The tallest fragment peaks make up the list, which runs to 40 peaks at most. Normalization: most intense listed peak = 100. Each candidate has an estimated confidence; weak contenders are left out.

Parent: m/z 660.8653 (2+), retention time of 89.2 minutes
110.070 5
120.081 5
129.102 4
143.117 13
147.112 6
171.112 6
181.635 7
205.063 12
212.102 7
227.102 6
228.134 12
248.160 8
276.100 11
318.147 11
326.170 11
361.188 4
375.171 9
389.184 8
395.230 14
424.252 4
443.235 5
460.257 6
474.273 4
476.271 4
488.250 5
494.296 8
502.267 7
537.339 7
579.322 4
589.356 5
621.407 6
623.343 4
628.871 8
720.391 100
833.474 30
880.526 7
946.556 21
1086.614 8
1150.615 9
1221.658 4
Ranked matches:
1. VAGM[+15.9949]LLPEVFTK (very high)
PTMs: oxidation on M4; Calculated monoisotopic mass: 1319.7159 Da; Mass error: +0.1 ppm; Intensity explained: 83%; Backbone bonds with an ion: 11 of 11
Annotated peaks:
y6: 720.391
y7: 833.474
y8: 946.556
y3: 395.230
a2: 143.117
int. GM[+15.9949]: 205.063
b3: 228.134
int. GM[+15.9949]L: 318.147
int. PEV: 326.170
int. AGM[+15.9949]: 276.100
y10: 1150.615
b4: 375.171
y10-CH4SO: 1086.614
int. AGM[+15.9949]L: 389.184
y4: 494.296
y2: 248.160
b6-CH4SO: 537.339
int. PE: 227.102
b2: 171.112
y1: 147.112
a5: 460.257
Imm-F: 120.081
b5: 488.250
y1-H2O: 129.102
y11: 1221.658
y5: 623.343
b5-CH4SO: 424.252

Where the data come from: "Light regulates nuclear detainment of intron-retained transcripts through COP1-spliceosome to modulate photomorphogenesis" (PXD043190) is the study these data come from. The origin of the sample is Arabidopsis thaliana. Sample details: genotype: DCS2 overexpression (YFP tag); treatment: immunoprecipitation bait DCS2 (YFP tag). Protease used: trypsin. Acquisition: HCD on Orbitrap Fusion.